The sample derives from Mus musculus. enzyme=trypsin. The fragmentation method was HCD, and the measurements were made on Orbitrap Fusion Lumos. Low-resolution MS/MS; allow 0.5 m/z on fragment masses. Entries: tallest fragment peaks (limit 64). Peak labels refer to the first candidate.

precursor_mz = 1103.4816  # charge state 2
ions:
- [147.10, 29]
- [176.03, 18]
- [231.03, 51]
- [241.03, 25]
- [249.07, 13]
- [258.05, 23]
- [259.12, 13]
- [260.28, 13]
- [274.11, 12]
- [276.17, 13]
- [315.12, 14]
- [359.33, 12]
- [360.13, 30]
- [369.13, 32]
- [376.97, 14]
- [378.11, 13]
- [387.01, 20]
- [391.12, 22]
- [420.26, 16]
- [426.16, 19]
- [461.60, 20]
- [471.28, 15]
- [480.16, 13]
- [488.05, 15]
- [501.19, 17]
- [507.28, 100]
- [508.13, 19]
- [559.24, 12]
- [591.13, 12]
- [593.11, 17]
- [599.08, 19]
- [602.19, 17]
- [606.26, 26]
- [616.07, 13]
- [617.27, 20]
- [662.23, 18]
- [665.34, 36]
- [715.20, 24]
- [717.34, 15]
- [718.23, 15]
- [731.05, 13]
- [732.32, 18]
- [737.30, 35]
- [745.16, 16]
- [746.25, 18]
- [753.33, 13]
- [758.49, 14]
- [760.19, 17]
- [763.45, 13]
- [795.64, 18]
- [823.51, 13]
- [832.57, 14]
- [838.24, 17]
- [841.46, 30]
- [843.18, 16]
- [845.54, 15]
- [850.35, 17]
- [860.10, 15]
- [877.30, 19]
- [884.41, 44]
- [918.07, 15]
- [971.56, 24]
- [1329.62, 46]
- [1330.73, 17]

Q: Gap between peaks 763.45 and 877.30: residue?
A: The observed gap, 113.85, agrees with the residue mass of asparagine (N), 114.04.

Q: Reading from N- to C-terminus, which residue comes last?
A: Lysine, symbol K.

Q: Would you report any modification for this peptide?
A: Yes, the peptide has carbamidomethylation on C10 and carbamidomethylation on C17.

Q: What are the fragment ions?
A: y1 +K at 147.10, y2 +L at 260.28, y3 +C(cam) at 420.26, y5 +VS at 606.26, y6 +M at 737.30, y7 +F at 884.41, y8 +S at 971.56, y11 +PC(cam)T at 1329.62, y11(2+) at 665.34, y15(2+) at 850.35, b2 +FT at 249.07, b7 at 763.45, b8 +N at 877.30, y15-H2O(2+) at 841.46, b2-H2O at 231.03, b3-H2O at 360.13, b5-H2O at 617.27, b7-H2O at 745.16, b7-NH3 at 746.25, y4 or b4 at 507.28, y11 iso1 at 1330.73

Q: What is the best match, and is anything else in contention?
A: FTEEQGANPC(cam)TSFMVSC(cam)LK
Probability: 0.99

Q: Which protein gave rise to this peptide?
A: Gem (Nuclear organelle) associated protein 4 (Gemin4, Q6P6L6), residues 590 to 608.

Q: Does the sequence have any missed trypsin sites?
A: No site was missed.

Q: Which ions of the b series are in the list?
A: b2, b7 and b8.

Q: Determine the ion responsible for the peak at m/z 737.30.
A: That peak, m/z 737.30, is y6: the last 6 residues (MVSCLK), charge 1+.